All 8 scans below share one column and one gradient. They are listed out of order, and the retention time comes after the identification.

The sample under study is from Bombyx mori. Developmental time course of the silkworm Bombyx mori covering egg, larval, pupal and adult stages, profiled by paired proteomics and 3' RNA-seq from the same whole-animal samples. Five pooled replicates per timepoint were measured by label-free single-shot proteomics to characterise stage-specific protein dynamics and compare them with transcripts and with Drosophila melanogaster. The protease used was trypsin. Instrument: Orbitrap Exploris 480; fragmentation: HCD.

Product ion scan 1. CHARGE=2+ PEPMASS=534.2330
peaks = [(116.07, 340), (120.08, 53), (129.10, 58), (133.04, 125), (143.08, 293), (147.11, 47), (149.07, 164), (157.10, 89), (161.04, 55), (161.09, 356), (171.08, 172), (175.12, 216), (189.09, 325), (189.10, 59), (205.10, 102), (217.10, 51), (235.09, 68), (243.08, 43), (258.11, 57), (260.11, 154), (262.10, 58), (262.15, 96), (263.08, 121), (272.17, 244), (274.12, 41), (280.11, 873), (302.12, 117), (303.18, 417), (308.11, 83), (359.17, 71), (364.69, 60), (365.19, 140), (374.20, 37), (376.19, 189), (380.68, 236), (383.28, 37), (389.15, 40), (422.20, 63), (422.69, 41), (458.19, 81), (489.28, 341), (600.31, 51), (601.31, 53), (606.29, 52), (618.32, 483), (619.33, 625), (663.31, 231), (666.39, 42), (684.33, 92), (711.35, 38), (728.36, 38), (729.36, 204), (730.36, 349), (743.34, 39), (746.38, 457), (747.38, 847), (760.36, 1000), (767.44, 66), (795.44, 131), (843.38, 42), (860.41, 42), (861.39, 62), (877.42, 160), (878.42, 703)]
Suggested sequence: C[Carbamidomethyl]FPGSTDQR (confidence 99%)
Fragment assignments: 175.12 (y1); 303.18 (y2); 606.29 (y5); 663.31 (y6); 760.36 (y7); 380.68 (y7++); 308.11 (b2); 743.34 (y7-NH3); 133.04 (a1); 280.11 (a2); 458.19 (int(PGSTD)); 120.08 (immonium F)
Probable co-eluting peptide: STMQELNSR (2+, m/z 533.25): 189.09 (b2); 262.15 (y2); 376.19 (y3); 489.28 (y4); 618.32 (y5); 746.38 (y6); 877.42 (y7)
RT (min): 34.3

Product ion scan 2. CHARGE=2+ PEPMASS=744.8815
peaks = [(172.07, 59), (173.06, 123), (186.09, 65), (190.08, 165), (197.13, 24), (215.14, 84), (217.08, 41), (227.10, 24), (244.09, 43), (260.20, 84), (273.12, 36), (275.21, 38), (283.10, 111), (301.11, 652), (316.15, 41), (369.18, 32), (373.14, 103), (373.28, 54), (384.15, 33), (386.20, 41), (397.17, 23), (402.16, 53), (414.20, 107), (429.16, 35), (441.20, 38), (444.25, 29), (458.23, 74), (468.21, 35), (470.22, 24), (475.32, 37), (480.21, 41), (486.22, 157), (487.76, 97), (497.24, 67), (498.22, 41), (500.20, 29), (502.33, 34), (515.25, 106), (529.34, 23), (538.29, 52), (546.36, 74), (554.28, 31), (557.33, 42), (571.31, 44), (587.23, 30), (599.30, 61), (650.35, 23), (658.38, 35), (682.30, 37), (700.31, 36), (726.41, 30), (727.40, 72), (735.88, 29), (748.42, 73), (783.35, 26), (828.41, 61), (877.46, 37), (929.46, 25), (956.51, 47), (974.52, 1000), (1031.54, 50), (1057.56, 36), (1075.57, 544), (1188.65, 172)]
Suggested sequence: DGQITPESDASLKK (confidence 99%)
Fragment assignments: 275.21 (y2); 475.32 (y4); 546.36 (y5); 748.42 (y7); 877.46 (y8); 974.52 (y9); 487.76 (y9++); 1075.57 (y10); 538.29 (y10++); 1188.65 (y11); 173.06 (b2); 301.11 (b3); 414.20 (b4); 515.25 (b5); 956.51 (y9-H2O); 1057.56 (y10-H2O); 650.35 (y12-NH3++); 283.10 (b3-H2O); 397.17 (b4-NH3); 497.24 (b5-H2O); 498.22 (b5-NH3); 273.12 (a3); 386.20 (a4); 735.88 (precursor-H2O++); 186.09 (int(GQ)); 197.13 (int(IT-H2O)); 215.14 (int(IT)); 217.08 (int(ES)); 227.10 (int(PE)); 429.16 (int(PESD)); 500.20 (int(PESDA)); 587.23 (int(PESDAS))
RT (min): 39.5

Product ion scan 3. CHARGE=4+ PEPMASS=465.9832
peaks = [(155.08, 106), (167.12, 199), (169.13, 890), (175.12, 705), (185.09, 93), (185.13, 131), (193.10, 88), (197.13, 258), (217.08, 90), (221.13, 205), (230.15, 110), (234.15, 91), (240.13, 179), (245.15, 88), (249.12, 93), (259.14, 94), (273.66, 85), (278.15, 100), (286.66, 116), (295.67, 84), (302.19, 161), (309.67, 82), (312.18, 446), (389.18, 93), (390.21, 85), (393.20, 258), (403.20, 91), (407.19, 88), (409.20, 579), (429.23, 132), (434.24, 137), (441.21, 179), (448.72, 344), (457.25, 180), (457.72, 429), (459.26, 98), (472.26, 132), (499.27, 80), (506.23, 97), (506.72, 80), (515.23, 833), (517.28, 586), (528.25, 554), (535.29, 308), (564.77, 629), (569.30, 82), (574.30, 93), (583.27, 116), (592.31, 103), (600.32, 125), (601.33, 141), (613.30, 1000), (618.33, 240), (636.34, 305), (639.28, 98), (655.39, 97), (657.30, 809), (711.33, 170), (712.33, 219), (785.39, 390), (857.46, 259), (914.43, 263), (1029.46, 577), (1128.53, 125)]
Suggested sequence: KTFGTTPVDEKESEHR (confidence 99%)
Fragment assignments: 175.12 (y1); 312.18 (y2); 528.25 (y4); 657.30 (y5); 785.39 (y6); 393.20 (y6++); 914.43 (y7); 457.72 (y7++); 1029.46 (y8); 515.23 (y8++); 1128.53 (y9); 564.77 (y9++); 613.30 (y10++); 409.20 (y10+++); 230.15 (b2); 434.24 (b4); 535.29 (b5); 636.34 (b6); 639.28 (y5-H2O); 448.72 (y7-H2O++); 506.23 (y8-H2O++); 506.72 (y8-NH3++); 517.28 (b5-H2O); 259.14 (b5-H2O++); 618.33 (b6-H2O); 309.67 (b6-H2O++); 169.13 (int(PV-CO)); 197.13 (int(PV)); 217.08 (int(ES)); 221.13 (int(TF-CO)); 249.12 (int(TF)); 407.19 (int(TFGT)); 569.30 (int(PVDEK))
RT (min): 28.7

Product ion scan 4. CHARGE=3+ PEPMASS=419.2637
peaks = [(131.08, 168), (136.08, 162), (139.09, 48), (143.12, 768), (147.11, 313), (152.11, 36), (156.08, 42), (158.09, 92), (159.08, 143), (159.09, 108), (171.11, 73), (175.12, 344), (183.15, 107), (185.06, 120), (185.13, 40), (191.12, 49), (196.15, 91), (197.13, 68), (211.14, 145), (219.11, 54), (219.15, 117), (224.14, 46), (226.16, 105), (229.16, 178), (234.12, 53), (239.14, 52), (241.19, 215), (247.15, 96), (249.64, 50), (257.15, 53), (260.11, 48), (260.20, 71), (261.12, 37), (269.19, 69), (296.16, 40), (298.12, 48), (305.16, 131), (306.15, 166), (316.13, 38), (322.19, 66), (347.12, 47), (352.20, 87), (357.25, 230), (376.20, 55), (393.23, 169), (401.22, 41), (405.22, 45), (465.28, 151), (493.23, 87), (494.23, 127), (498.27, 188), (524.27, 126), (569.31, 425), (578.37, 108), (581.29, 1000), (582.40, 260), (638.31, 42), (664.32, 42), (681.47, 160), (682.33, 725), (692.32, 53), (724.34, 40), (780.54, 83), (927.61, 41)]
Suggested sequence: GISAFVVPKPIK (confidence 99%)
Fragment assignments: 147.11 (y1); 260.20 (y2); 357.25 (y3); 582.40 (y5); 681.47 (y6); 780.54 (y7); 927.61 (y8); 171.11 (b2); 143.12 (a2); 306.15 (int(SAF)); 405.22 (int(SAFV))
RT (min): 77.1

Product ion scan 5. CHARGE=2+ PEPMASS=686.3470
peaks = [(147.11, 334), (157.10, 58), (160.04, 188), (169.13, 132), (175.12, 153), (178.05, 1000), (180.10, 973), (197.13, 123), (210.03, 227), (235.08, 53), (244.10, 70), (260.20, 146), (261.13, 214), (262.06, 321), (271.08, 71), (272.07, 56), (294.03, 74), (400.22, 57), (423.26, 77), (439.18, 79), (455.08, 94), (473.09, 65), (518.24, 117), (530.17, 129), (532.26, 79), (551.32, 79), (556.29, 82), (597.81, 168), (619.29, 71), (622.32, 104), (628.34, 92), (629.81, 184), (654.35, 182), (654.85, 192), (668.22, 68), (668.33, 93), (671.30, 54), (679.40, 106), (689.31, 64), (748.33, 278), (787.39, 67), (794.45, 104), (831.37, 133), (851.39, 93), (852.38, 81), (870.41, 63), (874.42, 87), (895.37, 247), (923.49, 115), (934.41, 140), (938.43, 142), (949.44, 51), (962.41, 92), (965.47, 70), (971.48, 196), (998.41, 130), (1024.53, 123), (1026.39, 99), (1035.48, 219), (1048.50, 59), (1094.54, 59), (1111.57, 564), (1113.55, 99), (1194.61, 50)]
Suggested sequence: IM[Oxidation]STEDKQYLK (confidence 99%)
Fragment assignments: 147.11 (y1); 260.20 (y2); 423.26 (y3); 551.32 (y4); 794.45 (y6); 923.49 (y7); 1024.53 (y8); 1111.57 (y9); 556.29 (y9++); 629.81 (y10++); 261.13 (b2); 949.44 (b8); 1094.54 (y9-NH3); 597.81 (y10-CH4SO++); 197.13 (b2-CH4SO); 1048.50 (b9-CH4SO); 654.35 (precursor-CH4SO++); 654.85 (precursor-CH4SO++ isotope)
RT (min): 36.3

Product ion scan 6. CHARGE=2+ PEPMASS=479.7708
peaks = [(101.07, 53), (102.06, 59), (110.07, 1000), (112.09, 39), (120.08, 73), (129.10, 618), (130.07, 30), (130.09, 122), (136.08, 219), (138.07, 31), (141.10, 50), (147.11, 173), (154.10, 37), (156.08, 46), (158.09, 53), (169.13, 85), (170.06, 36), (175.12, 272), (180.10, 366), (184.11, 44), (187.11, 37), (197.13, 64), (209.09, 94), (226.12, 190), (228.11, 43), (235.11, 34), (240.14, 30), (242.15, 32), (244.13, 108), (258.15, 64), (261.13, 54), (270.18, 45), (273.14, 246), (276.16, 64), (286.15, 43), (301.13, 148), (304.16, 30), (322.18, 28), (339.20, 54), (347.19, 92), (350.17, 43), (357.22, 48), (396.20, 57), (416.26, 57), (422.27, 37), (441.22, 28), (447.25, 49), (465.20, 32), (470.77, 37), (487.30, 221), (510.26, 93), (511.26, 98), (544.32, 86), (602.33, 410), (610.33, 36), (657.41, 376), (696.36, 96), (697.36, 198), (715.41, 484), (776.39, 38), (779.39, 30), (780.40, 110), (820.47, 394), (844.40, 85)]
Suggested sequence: DKLDALQR (confidence 99%)
Fragment assignments: 175.12 (y1); 416.26 (y3); 487.30 (y4); 602.33 (y5); 715.41 (y6); 244.13 (b2); 357.22 (b3); 158.09 (y1-NH3); 286.15 (y2-NH3); 226.12 (b2-H2O); 339.20 (b3-H2O); 228.11 (b4-NH3++); 470.77 (precursor-H2O++); 101.07 (immonium Q); 112.09 (immonium R-NH3)
RT (min): 37.4

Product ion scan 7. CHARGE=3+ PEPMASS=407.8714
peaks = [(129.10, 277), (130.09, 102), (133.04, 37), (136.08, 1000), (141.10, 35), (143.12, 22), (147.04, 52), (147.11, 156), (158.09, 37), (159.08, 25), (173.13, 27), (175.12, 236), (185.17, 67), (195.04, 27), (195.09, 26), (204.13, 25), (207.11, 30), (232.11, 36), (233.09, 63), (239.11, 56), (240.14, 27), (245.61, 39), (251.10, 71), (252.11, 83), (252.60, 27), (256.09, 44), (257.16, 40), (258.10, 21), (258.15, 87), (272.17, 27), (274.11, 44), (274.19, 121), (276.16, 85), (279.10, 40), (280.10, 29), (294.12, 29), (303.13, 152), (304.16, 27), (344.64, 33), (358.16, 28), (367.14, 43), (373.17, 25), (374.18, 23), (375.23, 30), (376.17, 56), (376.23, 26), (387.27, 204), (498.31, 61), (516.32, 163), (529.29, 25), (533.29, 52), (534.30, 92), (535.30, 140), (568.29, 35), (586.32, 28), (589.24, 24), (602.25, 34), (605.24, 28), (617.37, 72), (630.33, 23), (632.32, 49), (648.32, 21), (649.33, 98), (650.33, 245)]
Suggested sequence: THHNDTELVR (confidence 99%)
Fragment assignments: 175.12 (y1); 274.19 (y2); 387.27 (y3); 516.32 (y4); 617.37 (y5); 239.11 (b2); 376.17 (b3); 245.61 (b4++); 605.24 (b5); 303.13 (b5++); 158.09 (y1-NH3); 257.16 (y2-NH3); 498.31 (y4-H2O); 358.16 (b3-H2O); 344.64 (b6-H2O++); 367.14 (int(HND))
RT (min): 21.6

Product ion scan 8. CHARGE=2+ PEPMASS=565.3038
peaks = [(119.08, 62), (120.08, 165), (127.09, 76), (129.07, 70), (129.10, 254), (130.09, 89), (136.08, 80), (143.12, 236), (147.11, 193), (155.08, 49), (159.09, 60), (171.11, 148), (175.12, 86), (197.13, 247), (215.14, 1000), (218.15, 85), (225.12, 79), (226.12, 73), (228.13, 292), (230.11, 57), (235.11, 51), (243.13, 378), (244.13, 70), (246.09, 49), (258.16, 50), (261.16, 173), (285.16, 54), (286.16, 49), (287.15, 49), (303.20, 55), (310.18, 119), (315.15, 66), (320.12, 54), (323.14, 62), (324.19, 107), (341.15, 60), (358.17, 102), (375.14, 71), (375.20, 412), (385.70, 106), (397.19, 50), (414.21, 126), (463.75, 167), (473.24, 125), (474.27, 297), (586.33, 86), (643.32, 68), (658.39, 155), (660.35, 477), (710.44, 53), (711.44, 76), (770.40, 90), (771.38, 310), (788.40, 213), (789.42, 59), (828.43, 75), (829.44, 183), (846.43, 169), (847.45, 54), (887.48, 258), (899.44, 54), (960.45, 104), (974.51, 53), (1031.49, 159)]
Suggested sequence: EIVQWVNNK (confidence 99%)
Fragment assignments: 147.11 (y1); 261.16 (y2); 375.20 (y3); 474.27 (y4); 660.35 (y5); 788.40 (y6); 887.48 (y7); 243.13 (b2); 129.10 (y1-H2O); 130.09 (y1-NH3); 244.13 (y2-NH3); 358.17 (y3-NH3); 643.32 (y5-NH3); 771.38 (y6-NH3); 225.12 (b2-H2O); 324.19 (b3-H2O); 215.14 (a2); 228.13 (int(VQ)); 258.16 (int(WV-CO)); 286.16 (int(WV)); 315.15 (int(QW)); 414.21 (int(VQW)); 159.09 (immonium W)
Probable co-eluting peptide: VANMELYYK (2+, m/z 565.78): 171.11 (b2); 285.16 (b3); 310.18 (y2); 473.24 (y3); 960.45 (y7); 1031.49 (y8)
RT (min): 62.1